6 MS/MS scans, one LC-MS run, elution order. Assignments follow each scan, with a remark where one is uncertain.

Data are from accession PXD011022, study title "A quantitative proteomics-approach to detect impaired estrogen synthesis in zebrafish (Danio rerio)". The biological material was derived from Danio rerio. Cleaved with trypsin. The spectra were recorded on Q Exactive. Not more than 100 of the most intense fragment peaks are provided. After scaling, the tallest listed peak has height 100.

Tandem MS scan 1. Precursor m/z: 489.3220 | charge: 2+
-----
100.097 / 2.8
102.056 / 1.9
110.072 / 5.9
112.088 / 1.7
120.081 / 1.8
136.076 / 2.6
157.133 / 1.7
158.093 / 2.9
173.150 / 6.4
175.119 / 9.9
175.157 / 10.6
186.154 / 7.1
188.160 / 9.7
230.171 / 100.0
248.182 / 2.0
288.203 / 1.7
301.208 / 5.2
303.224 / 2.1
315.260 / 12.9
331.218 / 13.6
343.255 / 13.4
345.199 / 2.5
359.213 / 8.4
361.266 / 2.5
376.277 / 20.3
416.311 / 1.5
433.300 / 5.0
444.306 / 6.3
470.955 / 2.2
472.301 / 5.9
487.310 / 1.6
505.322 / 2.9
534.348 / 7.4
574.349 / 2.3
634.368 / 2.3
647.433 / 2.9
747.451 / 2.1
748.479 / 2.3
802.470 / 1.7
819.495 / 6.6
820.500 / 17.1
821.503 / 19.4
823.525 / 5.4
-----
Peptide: unknown

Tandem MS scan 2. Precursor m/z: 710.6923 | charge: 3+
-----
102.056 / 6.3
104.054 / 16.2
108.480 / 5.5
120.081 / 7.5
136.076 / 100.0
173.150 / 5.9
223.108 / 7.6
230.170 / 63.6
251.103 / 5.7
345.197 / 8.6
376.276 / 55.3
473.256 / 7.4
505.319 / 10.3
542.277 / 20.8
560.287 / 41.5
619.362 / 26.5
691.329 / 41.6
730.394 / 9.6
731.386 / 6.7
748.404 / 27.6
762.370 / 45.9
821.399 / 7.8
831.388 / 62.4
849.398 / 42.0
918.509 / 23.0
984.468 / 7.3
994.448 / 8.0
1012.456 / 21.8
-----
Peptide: no reliable match
Part of the spectrum fits: (+229.16)-DQSMASYAQGIENEK(+229.16), 3+, precursor 710.35. Ions: y(1) 376.276, b(2) 473.256, y(2) 505.319, b(3) 560.287, y(3) 619.362, b(4) 691.329, y(4) 748.404, b(5) 762.370, b(6) 849.398, y(6) 918.509, b(7) 1012.456

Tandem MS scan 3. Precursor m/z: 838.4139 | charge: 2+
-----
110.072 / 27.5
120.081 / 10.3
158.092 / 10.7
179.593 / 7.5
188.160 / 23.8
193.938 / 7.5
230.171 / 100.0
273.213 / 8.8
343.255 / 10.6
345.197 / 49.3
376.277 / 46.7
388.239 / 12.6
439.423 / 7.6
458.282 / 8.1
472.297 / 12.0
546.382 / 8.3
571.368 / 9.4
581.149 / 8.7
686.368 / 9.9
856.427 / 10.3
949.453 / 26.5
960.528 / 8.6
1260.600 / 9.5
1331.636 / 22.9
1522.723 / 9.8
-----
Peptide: none found

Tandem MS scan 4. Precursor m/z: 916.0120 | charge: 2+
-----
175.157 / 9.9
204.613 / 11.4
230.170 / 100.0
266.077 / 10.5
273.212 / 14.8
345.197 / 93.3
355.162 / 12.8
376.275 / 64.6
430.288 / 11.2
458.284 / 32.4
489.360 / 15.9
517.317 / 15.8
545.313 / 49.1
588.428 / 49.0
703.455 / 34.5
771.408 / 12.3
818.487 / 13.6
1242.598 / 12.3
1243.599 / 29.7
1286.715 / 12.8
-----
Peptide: (+229.16)-DLSPEQLDDVLK(+229.16) as its M+1 isotope
Confidence: 90%
Calculated monoisotopic mass: 1829.0188 Da; Explained intensity: 90%
Peak labels:
230.170  cleaved tag
345.197  b(1)
355.162  int PEQ
376.275  y(1)
430.288  a(2)
458.284  b(2)
489.360  y(2)
517.317  a(3)
545.313  b(3)
588.428  y(3)
703.455  y(4)
771.408  b(5)
818.487  y(5)
1242.598  b(9)
1243.599  b(9) M+1

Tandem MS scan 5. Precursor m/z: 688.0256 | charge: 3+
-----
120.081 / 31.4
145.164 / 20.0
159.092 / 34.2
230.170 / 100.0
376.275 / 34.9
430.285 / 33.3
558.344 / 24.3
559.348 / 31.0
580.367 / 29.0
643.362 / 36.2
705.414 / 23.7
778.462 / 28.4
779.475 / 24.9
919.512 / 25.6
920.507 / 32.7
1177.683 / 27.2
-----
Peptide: unassigned

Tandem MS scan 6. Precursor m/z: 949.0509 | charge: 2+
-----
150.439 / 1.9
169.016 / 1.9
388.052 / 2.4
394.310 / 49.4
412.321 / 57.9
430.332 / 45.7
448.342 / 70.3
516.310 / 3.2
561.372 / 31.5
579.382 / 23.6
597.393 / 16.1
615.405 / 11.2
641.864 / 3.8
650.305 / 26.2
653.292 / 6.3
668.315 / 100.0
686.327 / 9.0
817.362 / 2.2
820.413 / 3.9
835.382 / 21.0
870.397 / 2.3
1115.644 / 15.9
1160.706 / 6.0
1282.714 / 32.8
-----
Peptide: (+229.16)-HTFRPVSEVAPAK(+229.16)
Confidence: 30%
Lower-ranked matches: something else - 70%
Peak labels:
597.393  y(4)-H2O
615.405  y(4)
641.864  b(9)^2+
1282.714  b(9)